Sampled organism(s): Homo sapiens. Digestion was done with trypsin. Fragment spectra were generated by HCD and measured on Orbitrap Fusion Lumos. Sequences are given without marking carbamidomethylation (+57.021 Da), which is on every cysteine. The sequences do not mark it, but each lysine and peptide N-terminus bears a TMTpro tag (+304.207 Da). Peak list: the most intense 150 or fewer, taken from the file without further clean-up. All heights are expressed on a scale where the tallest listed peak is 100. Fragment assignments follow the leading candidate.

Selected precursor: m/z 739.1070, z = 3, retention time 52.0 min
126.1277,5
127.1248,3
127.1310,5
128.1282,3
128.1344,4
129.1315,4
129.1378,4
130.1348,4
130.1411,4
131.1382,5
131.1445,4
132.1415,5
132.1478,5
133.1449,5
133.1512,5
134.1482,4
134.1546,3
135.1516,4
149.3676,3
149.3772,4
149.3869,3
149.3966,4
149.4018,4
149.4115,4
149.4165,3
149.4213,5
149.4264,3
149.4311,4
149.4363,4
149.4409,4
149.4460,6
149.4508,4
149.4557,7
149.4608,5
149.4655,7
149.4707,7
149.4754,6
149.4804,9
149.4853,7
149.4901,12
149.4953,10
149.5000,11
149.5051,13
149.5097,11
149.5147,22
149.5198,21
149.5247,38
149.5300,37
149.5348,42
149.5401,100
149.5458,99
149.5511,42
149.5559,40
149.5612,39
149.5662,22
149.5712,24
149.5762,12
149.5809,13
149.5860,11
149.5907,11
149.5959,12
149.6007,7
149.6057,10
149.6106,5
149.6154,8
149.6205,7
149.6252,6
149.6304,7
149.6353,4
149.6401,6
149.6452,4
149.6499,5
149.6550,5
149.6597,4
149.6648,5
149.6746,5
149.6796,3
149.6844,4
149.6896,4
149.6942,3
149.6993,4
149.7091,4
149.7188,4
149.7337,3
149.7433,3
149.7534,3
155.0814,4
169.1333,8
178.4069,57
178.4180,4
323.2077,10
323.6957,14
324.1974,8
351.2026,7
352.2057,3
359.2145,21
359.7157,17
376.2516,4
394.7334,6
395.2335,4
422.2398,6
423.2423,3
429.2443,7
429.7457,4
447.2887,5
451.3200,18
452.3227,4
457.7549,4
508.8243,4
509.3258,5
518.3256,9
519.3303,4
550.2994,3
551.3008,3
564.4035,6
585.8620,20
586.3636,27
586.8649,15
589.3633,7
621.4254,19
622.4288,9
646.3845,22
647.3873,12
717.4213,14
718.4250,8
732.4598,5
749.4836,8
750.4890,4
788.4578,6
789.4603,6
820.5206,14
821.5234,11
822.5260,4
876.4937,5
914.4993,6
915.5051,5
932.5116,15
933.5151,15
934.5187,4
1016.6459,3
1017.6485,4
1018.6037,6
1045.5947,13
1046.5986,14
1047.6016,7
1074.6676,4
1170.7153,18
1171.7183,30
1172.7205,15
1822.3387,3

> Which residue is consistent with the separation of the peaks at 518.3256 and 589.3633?
Spacing 71.0377 -> alanine (A), residue mass 71.0371.

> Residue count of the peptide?
The peptide is 19 residues long.

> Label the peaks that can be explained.
126.1277: reporter ion; 127.1248: reporter ion; 127.1310: reporter ion; 128.1282: reporter ion; 128.1344: reporter ion; 129.1315: reporter ion; 129.1378: reporter ion; 130.1348: reporter ion; 130.1411: reporter ion; 131.1382: reporter ion; 131.1445: reporter ion; 132.1415: reporter ion; 132.1478: reporter ion; 133.1449: reporter ion; 133.1512: reporter ion; 134.1482: reporter ion; 134.1546: reporter ion; 135.1516: reporter ion; 376.2516: b1; 447.2887: b2; 451.3200: y1; 452.3227: y1+i; 508.8243: y7^2; 509.3258: y7^2+i; 518.3256: b3; 519.3303: b3+i; 564.4035: y2; 585.8620: y9^2; 586.3636: y9^2+i; 586.8649: y9^2+2i; 589.3633: b4; 621.4254: y3; 622.4288: y3+i; 646.3845: b5; 647.3873: b5+i; 717.4213: b6; 718.4250: b6+i; 732.4598: y4-17; 749.4836: y4; 750.4890: y4+i; 788.4578: b7; 789.4603: b7+i; 820.5206: y5; 821.5234: y5+i; 822.5260: y5+2i; 876.4937: y17-17^2; 914.4993: b9-18; 915.5051: b9-18+i; 932.5116: b9; 933.5151: b9+i; 934.5187: b9+2i; 1016.6459: y7; 1045.5947: b10; 1046.5986: b10+i; 1047.6016: b10+2i; 1170.7153: y9

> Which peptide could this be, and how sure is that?
AAAAGAASGLPGPVAQGLK (99%)

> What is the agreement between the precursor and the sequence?
Taking 739.1067 as the calculated m/z, the error equals +0.5 ppm.